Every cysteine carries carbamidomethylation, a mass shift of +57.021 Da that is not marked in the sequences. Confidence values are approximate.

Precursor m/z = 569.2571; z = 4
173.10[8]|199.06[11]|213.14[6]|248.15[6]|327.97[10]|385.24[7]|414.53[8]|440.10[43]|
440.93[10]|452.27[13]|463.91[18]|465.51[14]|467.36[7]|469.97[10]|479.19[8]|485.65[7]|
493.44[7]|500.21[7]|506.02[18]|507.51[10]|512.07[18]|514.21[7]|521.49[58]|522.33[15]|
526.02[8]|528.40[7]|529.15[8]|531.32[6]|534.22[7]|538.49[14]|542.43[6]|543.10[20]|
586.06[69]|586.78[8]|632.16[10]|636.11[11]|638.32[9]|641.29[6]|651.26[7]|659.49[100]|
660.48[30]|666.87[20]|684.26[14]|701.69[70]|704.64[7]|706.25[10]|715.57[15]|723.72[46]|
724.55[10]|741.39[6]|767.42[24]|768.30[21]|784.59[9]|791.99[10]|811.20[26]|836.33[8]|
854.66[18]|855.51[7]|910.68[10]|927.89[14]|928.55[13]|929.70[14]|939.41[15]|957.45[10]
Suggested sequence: TASCFSSSEFEDVNSHVSKR, secure, 99%
Modifications: only the fixed ones
Chemical formula: C94H144N28O36S
Monoisotopic mass: 2273.0019 Da
Error: -1.1 ppm
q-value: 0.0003
Protein: Testis expressed 48 (TEX48, A0A8D0RZV3)
Neutral mass: 2272.999 Da
Residues whose order the peaks leave open: T1-A2, S3-C4, V13-R20
Marked peaks:
173.10[8] = b2|199.06[11] = ?|213.14[6] = ?|248.15[6] = ?|327.97[10] = ?|385.24[7] = ?|414.53[8] = ?|440.10[43] = y11^3|
440.93[10] = ?|452.27[13] = ?|463.91[18] = y8^2|465.51[14] = ?|467.36[7] = ?|469.97[10] = ?|479.19[8] = ?|485.65[7] = ?|
493.44[7] = ?|500.21[7] = ?|506.02[18] = ?|507.51[10] = ?|512.07[18] = y13^3|514.21[7] = ?|521.49[58] = y9^2|522.33[15] = ?|
526.02[8] = ?|528.40[7] = ?|529.15[8] = ?|531.32[6] = ?|534.22[7] = ?|538.49[14] = ?|542.43[6] = ?|543.10[20] = ?|
586.06[69] = y10^2|586.78[8] = ?|632.16[10] = ?|636.11[11] = ?|638.32[9] = ?|641.29[6] = ?|651.26[7] = ?|659.49[100] = y11^2|
660.48[30] = ?|666.87[20] = ?|684.26[14] = ?|701.69[70] = y18^3|704.64[7] = ?|706.25[10] = ?|715.57[15] = ?|723.72[46] = y12^2|
724.55[10] = ?|741.39[6] = b7|767.42[24] = y13^2|768.30[21] = ?|784.59[9] = ?|791.99[10] = ?|811.20[26] = y14^2|836.33[8] = ?|
854.66[18] = y15^2|855.51[7] = ?|910.68[10] = ?|927.89[14] = y16^2|928.55[13] = ?|929.70[14] = ?|939.41[15] = b9-H2O|957.45[10] = b9

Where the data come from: Species of origin: Sus scrofa domesticus. The sample: strain: Pietrain; material: epididymal spermatozoa; health: mature fertile; fraction: gel band 17; extract: SDS extraction, SDS-PAGE in-gel tryptic digest. Digested with trypsin. How were the spectra acquired? On LTQ Orbitrap Velos, using CID. Fragment masses are of low resolution, good to about 0.5 m/z.